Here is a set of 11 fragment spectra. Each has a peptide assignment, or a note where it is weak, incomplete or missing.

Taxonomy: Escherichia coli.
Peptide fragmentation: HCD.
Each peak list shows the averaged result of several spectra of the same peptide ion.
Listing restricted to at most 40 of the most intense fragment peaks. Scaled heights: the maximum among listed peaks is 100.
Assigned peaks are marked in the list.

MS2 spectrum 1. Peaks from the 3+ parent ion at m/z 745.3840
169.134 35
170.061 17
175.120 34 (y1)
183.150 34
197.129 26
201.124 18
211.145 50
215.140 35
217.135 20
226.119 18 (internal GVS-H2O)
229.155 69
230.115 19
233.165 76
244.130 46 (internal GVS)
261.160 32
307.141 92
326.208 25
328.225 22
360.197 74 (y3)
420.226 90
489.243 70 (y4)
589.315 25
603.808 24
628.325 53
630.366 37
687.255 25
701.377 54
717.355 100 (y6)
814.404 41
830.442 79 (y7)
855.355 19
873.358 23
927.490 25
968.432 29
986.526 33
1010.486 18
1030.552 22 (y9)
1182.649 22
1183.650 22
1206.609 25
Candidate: (mmts)-IFTEDGVSIPVTVIEVEANR (prob. 0.90)
Modifications: methylthio (MMTS) blocking on the N-terminus; Share of listed intensity explained: 28%; Bond coverage: 6 of 19

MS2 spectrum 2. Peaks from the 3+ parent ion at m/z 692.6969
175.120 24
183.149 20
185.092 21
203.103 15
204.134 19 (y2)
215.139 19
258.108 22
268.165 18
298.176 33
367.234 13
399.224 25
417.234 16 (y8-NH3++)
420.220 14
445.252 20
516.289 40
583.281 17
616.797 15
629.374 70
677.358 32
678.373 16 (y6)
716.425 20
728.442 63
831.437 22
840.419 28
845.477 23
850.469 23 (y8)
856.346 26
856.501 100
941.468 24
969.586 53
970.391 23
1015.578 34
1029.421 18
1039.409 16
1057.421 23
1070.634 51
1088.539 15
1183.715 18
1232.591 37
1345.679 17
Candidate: GYDHLELNGKVTALFVDGK (prob. 0.60) / another sequence or form (prob. 0.40)

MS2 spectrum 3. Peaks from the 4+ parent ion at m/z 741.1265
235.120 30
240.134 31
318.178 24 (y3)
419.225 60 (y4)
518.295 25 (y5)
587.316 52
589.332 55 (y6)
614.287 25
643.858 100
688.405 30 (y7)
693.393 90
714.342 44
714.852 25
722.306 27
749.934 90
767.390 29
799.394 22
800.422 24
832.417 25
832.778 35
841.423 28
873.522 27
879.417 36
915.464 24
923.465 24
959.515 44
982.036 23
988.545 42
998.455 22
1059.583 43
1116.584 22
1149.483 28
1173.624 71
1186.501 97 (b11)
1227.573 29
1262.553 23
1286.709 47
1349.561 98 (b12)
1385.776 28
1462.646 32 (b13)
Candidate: AEYTPHVDTGDYIIVLNADK(cm)VAVTGNK (prob. 0.90)
Modifications: carboxymethylation on K20; Share of listed intensity explained: 26%; Bond coverage: 8 of 26

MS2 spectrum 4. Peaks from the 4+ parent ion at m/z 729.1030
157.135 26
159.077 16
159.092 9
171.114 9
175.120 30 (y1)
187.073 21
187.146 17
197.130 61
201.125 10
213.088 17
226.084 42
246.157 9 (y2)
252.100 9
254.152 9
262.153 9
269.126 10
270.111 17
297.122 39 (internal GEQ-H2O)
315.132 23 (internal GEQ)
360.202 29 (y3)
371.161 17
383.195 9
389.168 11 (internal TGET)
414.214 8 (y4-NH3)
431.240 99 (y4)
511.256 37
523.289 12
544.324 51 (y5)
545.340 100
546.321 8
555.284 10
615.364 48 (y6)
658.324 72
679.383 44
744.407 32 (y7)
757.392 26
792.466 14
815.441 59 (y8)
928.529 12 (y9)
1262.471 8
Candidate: GVDM(ox)AMRLM(ox)GEQFVTGETIAEALANAR (prob. 0.35) / GVDM(ox)AM(ox)RLMGEQFVTGETIAEALANAR (prob. 0.30) / GVDMAM(ox)RLM(ox)GEQFVTGETIAEALANAR (prob. 0.25)

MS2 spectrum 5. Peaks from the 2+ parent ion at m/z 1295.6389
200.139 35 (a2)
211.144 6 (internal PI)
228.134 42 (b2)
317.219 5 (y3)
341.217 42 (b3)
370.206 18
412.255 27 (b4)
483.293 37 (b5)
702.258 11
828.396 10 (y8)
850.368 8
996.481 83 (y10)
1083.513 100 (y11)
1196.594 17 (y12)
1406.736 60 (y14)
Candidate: NLIAALEDNDDPIISPAGSCTYAVK (prob. 0.90)
Modifications: none; Share of listed intensity explained: 93%; Bond coverage: 10 of 24

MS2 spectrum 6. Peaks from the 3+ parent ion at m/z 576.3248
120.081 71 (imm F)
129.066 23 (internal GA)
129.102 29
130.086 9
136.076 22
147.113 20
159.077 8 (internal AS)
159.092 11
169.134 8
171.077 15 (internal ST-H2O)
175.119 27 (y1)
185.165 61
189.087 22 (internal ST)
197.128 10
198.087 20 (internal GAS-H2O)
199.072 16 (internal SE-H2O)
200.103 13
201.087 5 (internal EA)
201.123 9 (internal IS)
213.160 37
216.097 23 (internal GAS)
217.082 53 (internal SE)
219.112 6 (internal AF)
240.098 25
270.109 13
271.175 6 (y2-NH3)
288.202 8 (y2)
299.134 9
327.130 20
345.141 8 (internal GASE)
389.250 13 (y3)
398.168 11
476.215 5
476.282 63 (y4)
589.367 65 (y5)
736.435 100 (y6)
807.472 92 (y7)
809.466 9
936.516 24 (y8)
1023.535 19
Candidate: PRPPKGASEAFISTLR (prob. 0.99)
Modifications: none; Share of listed intensity explained: 67%; Bond coverage: 8 of 15

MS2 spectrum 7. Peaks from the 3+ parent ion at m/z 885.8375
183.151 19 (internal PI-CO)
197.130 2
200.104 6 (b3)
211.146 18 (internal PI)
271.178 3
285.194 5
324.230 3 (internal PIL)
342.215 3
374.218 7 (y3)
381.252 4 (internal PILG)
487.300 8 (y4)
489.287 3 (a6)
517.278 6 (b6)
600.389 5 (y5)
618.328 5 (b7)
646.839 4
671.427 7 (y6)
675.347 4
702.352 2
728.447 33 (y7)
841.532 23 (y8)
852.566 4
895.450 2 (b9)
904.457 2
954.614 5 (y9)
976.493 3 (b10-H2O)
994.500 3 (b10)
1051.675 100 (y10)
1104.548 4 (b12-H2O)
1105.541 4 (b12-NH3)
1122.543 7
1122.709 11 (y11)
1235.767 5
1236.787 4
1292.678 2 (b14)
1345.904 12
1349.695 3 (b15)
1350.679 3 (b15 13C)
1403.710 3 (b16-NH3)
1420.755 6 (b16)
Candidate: AAGLGFTYNVGALGGALAPILGALIAQR (prob. 0.90) / AAGLGFTYNVGALGGALAPIIGALIAQR (prob. 0.05)
Modifications: none; Share of listed intensity explained: 84%; Bond coverage: 17 of 27

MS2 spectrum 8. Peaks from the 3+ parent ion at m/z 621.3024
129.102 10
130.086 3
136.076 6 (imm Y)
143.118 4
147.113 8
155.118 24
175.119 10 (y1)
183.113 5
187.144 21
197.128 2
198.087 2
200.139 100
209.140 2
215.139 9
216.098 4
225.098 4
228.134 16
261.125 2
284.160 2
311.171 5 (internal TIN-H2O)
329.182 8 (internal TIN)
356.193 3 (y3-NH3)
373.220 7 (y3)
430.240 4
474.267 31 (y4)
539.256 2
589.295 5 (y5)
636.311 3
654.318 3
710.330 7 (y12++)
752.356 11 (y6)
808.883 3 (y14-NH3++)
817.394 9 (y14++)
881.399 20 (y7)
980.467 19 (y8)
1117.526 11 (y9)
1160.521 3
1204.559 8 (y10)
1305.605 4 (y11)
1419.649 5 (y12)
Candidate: (cm)-GITINTSHVEYDTPTR (prob. 0.99)
Modifications: carboxymethylation on the N-terminus; Share of listed intensity explained: 42%; Bond coverage: 12 of 15

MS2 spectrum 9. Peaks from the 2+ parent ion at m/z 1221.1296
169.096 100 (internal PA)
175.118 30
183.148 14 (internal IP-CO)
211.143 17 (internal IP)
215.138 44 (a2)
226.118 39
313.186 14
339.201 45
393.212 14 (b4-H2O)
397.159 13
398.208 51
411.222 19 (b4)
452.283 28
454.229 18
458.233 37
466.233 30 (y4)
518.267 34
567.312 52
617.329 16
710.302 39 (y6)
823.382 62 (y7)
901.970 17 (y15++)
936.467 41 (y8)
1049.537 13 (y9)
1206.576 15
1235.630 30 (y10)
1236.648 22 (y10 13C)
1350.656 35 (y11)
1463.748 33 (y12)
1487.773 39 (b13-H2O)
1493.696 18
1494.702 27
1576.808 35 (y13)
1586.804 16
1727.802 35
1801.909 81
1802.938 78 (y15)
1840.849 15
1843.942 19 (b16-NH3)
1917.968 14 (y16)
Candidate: EIPALDPQ(deam)LLDWLLLEDSMTK (prob. 0.99)
Modifications: deamidation on Q8; Share of listed intensity explained: 55%; Bond coverage: 12 of 20

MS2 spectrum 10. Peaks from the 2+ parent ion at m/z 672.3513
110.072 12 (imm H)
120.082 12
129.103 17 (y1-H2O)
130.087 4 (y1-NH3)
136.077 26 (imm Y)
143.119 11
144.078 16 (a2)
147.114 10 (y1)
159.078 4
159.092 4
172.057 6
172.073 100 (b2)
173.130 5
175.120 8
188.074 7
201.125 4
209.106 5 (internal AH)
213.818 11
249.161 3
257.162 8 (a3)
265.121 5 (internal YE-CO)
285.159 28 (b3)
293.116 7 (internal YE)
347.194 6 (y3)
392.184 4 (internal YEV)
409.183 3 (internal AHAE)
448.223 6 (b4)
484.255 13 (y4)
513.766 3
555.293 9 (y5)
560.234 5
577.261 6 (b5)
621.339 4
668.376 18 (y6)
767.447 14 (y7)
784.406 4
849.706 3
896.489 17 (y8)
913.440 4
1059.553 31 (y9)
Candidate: (cam)-GGIYEVLAHAEK (prob. 0.99)
Modifications: carbamidomethylation on the N-terminus; Share of listed intensity explained: 79%; Bond coverage: 9 of 11

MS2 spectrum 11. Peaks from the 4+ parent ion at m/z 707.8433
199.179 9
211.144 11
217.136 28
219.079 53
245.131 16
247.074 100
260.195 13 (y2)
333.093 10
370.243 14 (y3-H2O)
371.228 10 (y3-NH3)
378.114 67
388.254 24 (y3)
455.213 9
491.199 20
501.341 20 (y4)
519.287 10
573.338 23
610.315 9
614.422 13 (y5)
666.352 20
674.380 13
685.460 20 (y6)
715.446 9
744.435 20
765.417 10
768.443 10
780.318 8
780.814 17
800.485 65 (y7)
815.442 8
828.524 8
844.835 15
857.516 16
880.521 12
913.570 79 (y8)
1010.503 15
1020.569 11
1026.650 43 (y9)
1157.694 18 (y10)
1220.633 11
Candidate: MQDYTLEADEGRDM(ox)MLLDALIQLK (prob. 0.50) / M(ox)QDYTLEADEGRDMMLLDALIQLK (prob. 0.30) / MQDYTLEADEGRDMM(ox)LLDALIQLK (prob. 0.05)